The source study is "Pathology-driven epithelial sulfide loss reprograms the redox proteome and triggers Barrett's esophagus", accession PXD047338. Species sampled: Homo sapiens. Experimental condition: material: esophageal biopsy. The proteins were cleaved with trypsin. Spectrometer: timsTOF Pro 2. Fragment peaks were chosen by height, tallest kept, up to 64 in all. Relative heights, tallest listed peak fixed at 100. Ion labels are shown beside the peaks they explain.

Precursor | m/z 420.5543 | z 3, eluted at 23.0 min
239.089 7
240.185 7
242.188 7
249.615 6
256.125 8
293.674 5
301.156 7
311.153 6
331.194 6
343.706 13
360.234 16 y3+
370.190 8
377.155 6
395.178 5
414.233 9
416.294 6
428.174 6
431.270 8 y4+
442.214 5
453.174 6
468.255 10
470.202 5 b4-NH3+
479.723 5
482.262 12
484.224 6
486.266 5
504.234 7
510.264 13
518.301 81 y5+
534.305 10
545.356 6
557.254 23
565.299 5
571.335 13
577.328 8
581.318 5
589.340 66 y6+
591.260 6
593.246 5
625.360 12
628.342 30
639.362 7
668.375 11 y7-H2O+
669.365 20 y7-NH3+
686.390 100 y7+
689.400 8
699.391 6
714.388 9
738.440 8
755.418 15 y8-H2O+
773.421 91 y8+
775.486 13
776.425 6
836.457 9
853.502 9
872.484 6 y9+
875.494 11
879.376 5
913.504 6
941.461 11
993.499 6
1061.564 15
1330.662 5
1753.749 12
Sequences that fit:
* WNSVSPASAGKR (99%)
Chemical formula: C54H86N18O17 | Intensity explained: 48% | Protein: Protein LYRIC (MTDH, Q86UE4) | Protein's organism: Homo sapiens | Precursor neutral mass: 1258.641 Da | Order taken from the database: W1-S3, G10-R12